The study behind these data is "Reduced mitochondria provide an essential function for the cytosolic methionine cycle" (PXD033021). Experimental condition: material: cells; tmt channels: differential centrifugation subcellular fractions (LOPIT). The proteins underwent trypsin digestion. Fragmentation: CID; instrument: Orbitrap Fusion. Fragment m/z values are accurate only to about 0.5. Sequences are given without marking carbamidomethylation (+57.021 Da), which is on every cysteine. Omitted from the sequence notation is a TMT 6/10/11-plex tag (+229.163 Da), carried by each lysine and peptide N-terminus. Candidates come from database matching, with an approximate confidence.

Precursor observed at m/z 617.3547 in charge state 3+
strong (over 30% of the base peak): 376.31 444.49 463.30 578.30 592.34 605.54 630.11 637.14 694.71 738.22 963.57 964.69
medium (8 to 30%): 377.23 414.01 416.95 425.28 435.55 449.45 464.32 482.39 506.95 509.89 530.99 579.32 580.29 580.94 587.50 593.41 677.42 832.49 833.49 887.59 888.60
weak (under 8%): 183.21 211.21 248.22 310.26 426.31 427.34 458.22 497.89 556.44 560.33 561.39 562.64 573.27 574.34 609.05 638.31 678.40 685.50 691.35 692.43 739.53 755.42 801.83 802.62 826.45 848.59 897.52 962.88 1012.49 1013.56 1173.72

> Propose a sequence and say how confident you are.
IVDQFMPLVDSK
Confidence: high

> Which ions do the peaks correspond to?
y(1) 376.31, y(2) 463.30, y(3) 578.30, y(4) 677.42, y(6) 887.59, y(6)++ 444.49, y(7)++ 509.89, b(5) 832.49, b(5)++ 416.95, b(6) 963.57, b(6)++ 482.39, b(7)++ 530.99, b(8) 1173.72, b(8)++ 587.50, b(9)++ 637.14, b(10)++ 694.71, b(11)++ 738.22, y(3)-H2O 560.33, y(8)-H2O++ 574.34, y(1) iso1 377.23, y(2) iso1 464.32, y(3) iso1 579.32, y(4) iso1 678.40, b(5) iso1 833.49, y(6) iso1 888.60

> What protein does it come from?
Lipid-binding serum glycoprotein N-terminal domain-containing protein (PAPYR_11344, A0ABQ8U3Z1), residues 172 to 183.

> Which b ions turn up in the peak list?
b5, b6, b7, b8, b9, b10 and b11.

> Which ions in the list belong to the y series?
y1, y2, y3, y4, y6 and y7.

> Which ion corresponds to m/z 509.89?
At m/z 509.89: y(7)++, corresponding to the last 7 residues (MPLVDSK), charge 2+.